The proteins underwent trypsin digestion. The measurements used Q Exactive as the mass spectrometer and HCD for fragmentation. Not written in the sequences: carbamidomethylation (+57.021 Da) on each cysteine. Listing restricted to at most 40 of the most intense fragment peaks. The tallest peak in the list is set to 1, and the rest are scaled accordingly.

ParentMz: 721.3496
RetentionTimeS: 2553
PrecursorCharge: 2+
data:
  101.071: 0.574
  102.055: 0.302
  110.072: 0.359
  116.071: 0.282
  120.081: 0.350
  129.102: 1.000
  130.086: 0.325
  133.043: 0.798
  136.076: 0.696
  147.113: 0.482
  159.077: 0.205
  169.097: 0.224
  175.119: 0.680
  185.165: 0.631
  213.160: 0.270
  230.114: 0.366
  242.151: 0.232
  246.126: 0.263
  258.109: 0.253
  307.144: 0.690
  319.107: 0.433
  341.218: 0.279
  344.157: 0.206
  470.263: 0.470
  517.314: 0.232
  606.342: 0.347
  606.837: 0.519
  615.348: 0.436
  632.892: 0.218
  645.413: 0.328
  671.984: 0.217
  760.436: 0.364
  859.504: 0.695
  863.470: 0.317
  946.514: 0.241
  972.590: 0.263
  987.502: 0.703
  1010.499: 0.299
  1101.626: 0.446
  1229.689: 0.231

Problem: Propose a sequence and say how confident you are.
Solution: SACLM[Oxidation]TTQLICK
ID confidence: 99%

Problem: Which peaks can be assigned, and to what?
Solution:
129.102  y1-H2O+
133.043  C(cam) immonium
307.144  y2+
101.071  Q immonium
147.113  y1+
319.107  b3+
130.086  y1-NH3+
863.470  y7+
1010.499  y8+
159.077  b2+

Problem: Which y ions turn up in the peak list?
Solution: y1, y2, y7 and y8.